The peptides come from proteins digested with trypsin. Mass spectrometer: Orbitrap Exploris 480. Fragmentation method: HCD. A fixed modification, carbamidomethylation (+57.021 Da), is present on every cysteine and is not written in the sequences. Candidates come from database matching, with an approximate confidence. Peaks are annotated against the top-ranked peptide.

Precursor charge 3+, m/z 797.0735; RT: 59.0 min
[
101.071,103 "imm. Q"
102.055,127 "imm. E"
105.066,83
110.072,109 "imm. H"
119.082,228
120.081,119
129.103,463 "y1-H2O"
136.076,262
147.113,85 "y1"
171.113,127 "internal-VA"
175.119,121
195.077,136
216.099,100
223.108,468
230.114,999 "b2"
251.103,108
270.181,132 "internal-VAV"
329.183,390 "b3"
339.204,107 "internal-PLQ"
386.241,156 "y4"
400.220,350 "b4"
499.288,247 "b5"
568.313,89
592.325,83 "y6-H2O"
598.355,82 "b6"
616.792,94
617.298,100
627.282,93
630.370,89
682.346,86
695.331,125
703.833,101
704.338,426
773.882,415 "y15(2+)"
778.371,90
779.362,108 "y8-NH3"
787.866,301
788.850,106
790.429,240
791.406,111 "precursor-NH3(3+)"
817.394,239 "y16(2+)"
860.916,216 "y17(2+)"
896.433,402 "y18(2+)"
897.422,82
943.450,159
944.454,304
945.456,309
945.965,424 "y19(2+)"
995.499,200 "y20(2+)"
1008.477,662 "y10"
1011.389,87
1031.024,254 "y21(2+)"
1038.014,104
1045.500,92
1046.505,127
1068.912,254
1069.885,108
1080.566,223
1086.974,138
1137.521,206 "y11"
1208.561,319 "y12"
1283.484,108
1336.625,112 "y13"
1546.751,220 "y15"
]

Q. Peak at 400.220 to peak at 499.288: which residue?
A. The separation is 99.068, consistent with valine (V) at residue mass 99.068.

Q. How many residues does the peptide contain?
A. 24 residues.

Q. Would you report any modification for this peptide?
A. None to report.

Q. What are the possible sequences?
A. TQVAVVASSPLQAEPDADHSPAAK, probability 99%